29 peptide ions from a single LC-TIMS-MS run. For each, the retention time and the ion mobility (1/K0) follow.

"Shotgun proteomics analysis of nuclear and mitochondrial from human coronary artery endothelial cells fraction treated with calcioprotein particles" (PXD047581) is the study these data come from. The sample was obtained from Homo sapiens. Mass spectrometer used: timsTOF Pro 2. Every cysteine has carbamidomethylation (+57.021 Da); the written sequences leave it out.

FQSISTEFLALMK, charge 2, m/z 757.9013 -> 1/K0 1.027, RT 49.2 min
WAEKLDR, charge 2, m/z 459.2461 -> 1/K0 0.798, RT 9.9 min
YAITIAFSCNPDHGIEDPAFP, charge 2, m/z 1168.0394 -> 1/K0 1.203, RT 47.6 min
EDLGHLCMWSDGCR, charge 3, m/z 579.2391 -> 1/K0 0.799, RT 28.7 min
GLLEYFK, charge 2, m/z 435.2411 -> 1/K0 0.781, RT 34.2 min
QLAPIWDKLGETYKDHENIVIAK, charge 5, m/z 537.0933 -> 1/K0 0.868, RT 38.2 min
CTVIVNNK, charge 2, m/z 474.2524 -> 1/K0 0.810, RT 8.9 min
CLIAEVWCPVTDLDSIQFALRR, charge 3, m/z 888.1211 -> 1/K0 1.059, RT 51.7 min
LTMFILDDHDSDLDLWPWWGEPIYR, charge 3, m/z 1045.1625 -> 1/K0 1.018, RT 53.6 min
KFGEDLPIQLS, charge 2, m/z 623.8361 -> 1/K0 0.916, RT 38.0 min
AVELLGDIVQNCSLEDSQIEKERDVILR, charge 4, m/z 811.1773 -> 1/K0 0.982, RT 44.6 min
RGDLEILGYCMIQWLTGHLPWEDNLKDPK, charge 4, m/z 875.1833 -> 1/K0 1.010, RT 53.6 min
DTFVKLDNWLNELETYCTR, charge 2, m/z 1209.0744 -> 1/K0 1.291, RT 50.8 min
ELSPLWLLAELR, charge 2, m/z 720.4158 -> 1/K0 0.981, RT 53.1 min
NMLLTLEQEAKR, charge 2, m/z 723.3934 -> 1/K0 1.028, RT 29.3 min
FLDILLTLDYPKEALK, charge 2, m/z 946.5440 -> 1/K0 1.260, RT 50.7 min
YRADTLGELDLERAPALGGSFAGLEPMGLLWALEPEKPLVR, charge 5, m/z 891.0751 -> 1/K0 1.107, RT 52.4 min
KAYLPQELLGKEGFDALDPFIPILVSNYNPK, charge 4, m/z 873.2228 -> 1/K0 1.090, RT 52.0 min
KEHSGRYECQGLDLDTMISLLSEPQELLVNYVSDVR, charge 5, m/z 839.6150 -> 1/K0 0.951, RT 53.5 min
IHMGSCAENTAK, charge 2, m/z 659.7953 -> 1/K0 0.924, RT 7.8 min
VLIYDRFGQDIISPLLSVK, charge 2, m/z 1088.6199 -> 1/K0 1.267, RT 49.7 min
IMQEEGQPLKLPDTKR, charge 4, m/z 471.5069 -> 1/K0 0.758, RT 18.8 min
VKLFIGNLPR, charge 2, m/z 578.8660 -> 1/K0 0.914, RT 29.7 min
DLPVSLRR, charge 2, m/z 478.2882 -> 1/K0 0.827, RT 17.9 min
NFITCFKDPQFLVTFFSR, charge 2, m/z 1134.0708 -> 1/K0 1.263, RT 51.5 min
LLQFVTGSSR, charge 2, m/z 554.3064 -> 1/K0 0.859, RT 25.6 min
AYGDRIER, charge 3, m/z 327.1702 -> 1/K0 0.671, RT 7.8 min
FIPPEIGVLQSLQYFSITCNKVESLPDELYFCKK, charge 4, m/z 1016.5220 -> 1/K0 1.165, RT 52.5 min
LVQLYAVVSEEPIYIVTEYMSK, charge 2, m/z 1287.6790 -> 1/K0 1.341, RT 53.6 min